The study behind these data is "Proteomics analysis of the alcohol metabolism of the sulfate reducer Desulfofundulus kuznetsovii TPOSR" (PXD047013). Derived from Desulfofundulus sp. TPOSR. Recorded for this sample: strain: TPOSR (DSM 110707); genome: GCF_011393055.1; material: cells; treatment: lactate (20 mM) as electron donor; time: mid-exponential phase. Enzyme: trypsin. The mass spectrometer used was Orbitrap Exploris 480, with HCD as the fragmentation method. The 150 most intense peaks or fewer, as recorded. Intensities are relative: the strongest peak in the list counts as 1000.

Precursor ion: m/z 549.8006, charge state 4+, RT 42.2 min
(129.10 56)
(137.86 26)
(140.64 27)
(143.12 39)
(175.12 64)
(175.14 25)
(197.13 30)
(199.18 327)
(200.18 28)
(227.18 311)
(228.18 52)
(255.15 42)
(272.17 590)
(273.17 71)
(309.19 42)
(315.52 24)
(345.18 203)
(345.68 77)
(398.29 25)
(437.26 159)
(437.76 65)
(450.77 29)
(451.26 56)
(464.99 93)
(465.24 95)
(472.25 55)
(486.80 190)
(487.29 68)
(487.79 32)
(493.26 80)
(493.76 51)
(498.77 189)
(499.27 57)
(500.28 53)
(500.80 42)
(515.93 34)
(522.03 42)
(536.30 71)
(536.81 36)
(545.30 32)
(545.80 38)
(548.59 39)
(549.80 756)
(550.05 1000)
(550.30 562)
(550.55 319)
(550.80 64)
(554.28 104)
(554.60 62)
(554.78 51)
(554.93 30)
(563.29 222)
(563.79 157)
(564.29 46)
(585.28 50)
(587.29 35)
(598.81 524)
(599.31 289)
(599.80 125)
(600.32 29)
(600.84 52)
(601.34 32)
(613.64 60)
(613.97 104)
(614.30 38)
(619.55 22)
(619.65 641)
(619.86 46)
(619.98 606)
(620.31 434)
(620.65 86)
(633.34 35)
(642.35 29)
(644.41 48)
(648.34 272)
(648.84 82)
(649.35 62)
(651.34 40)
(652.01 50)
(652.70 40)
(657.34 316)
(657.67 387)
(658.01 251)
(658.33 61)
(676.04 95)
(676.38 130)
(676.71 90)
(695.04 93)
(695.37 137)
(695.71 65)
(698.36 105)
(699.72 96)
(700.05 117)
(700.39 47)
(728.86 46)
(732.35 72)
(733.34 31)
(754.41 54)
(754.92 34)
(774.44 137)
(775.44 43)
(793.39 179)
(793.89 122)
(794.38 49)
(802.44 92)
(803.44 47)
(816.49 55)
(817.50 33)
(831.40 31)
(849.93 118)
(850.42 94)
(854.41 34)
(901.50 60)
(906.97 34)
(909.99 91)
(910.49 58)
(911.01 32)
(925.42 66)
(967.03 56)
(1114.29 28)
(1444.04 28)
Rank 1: LLLPVDLVVAEAARPEAEPR plus a calcium ion in place of two protons (+37.947 Da), site not determined (fairly confident)
Annotation: y1 175.12, y2 272.17, y4 472.25, y6 698.36, y9(2+) 498.77, y10(2+) 563.29, y11(2+) 598.81, y12(2+) 648.34, y14(2+) 754.41, y15(3+) 554.28, y16(3+) 587.29, y17(3+) 619.65, y17(4+) 464.99, y18(3+) 657.34, y18(4+) 493.26, y19(3+) 695.04, b2 227.18, b7 802.44, b8 901.50, y2-NH3 255.15, a2 199.18, p-H2O(4+) 545.30, p(4+) 549.80, a2 M+1 200.18, b2 M+1 228.18, y2 M+1 273.17, y17(4+) M+1 465.24, y9(2+) M+1 499.27, p(4+) M+1 550.05, p(4+) M+2 550.30, p(4+) M+3 550.55, y10(2+) M+1 563.79, y10(2+) M+2 564.29, y11(2+) M+1 599.31, y17(3+) M+1 619.98, y17(3+) M+2 620.31, y17(3+) M+3 620.65, y12(2+) M+1 648.84, y12(2+) M+2 649.35, y18(3+) M+1 657.67, y18(3+) M+2 658.01, y19(3+) M+1 695.37, y19(3+) M+2 695.71, y14(2+) M+1 754.92, b7 M+1 803.44